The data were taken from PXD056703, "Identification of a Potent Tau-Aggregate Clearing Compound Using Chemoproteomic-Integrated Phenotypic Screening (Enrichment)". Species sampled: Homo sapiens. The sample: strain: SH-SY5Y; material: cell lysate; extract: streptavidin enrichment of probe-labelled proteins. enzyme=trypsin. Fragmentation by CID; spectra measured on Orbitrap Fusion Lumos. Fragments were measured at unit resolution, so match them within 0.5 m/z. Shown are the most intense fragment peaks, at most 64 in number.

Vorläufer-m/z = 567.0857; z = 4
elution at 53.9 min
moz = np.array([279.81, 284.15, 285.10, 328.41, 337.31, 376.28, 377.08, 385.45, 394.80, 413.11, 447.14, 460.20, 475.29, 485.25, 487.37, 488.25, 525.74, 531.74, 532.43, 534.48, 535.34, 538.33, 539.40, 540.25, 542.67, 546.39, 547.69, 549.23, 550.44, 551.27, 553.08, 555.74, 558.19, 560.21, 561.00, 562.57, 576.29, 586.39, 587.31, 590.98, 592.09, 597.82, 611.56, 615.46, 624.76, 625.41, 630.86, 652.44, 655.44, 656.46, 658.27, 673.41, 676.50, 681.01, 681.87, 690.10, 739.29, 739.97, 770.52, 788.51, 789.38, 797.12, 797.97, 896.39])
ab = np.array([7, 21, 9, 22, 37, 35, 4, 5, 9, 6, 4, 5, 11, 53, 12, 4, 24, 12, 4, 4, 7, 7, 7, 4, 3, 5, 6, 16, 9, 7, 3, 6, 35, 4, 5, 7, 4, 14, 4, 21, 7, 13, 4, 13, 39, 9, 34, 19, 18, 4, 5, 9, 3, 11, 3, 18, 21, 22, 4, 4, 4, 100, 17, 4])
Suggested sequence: K(+229.16)LERPPETPTVDPTVK(+229.16)
Estimated confidence: possible, 55%
Also possible: (+229.16)-KLERPPETPTVDPTVK(+229.16) (possible, 45%)
Localization is not certain.
From protein: Chromodomain-helicase-DNA-binding protein 4 (CHD4, Q14839)
Location: 696-711
Taxon: Homo sapiens
Neutral mass: 2264.314 Da
Peak annotations (first sequence):
376.28 → y1
475.29 → y2
576.29 → y3
673.41 → y4
337.31 → y4²⁺
788.51 → y5
590.98 → b8²⁺
690.10 → b10²⁺
797.12 → b12²⁺
597.82 → b14³⁺
655.44 → y4-H2O
770.52 → y5-H2O
681.01 → b10-H2O²⁺
739.29 → b11²⁺ or b4-NH3
377.08 → y1 iso1